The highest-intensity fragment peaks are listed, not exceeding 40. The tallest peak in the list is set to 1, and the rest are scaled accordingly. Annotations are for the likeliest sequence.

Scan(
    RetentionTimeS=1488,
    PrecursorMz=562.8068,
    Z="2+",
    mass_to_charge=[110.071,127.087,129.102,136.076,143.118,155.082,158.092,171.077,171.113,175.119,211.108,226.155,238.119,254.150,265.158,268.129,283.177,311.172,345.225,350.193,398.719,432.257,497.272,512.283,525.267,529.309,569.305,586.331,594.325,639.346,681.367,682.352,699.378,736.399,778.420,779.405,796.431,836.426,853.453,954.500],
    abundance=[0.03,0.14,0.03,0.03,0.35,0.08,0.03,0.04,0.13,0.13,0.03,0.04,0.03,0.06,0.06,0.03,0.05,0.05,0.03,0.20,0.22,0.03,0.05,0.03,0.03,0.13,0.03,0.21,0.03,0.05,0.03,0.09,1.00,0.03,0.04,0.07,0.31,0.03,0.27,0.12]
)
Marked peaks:
y1 175.119
y3 345.225
y4 432.257
y5 529.309
y6 586.331
y7 699.378
y7^2 350.193
y8 796.431
y8^2 398.719
y9 853.453
y10 954.500
b2 171.113
y1-NH3 158.092
y5-NH3 512.283
y6-NH3 569.305
y7-H2O 681.367
y7-NH3 682.352
y8-H2O 778.420
y8-NH3 779.405
y9-NH3 836.426
b3-H2O 254.150
b4-H2O 311.172
a2 143.118
int. GP-CO 127.087
int. GP 155.082
int. P[Oxidation]G 171.077
int. PP[Oxidation] 211.108
int. GPP[Oxidation] 268.129
int. P[Oxidation]GPSGL 525.267
Matches:
1) GLTGPP[Oxidation]GPSGLR (90%)
Modified residues: oxidation on P6; Calculated mass: 1123.5986 Da; Precursor error: +0.4 ppm; Protein's organism: Scylla paramamosain; Residues the ladder does not order: G1-L2, G10-L11

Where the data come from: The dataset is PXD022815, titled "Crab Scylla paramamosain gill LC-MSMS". Derived from Scylla paramamosain. Digestion was done with trypsin. Instrument: Orbitrap Fusion Lumos (fragmentation by HCD).